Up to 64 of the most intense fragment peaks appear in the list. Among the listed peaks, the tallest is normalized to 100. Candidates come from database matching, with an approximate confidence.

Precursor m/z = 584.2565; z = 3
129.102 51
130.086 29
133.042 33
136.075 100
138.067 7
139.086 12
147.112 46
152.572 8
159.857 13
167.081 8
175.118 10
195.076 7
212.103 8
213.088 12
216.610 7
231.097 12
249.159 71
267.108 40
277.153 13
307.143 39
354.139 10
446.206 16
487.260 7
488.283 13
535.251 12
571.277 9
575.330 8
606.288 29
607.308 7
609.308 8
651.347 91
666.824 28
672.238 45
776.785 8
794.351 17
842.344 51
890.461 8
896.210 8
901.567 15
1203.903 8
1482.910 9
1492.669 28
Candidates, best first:
1. EEC[+57.0215]DRLGPGMADIC[+57.0215]K: confident, 99%
Elemental formula: C69H115N21O26S3; Explained intensity: 47%; Bonds covered: 9 of 14; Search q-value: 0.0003; Species: Homo sapiens; Stretches of unproven order: R5-G7, G9-M10, D12-I13
Ions assigned:
129.102: y1-H2O
130.086: y1-NH3
133.042: C(cam) immonium
147.112: y1
212.103: internal GPG
231.097: a2
307.143: y2
446.206: y8++
535.251: y4
606.288: y5
609.308: y11++
666.824: y12++
672.238: b5-H2O
794.351: y7
842.344: b7-H2O
1492.669: y13

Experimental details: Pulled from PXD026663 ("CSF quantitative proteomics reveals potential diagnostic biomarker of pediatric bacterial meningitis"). The sample was sourced from Homo sapiens. Sample details: material: cerebrospinal fluid. The protease here was trypsin. Spectra from Q Exactive. Note that fragments of known charge are reported as if singly charged.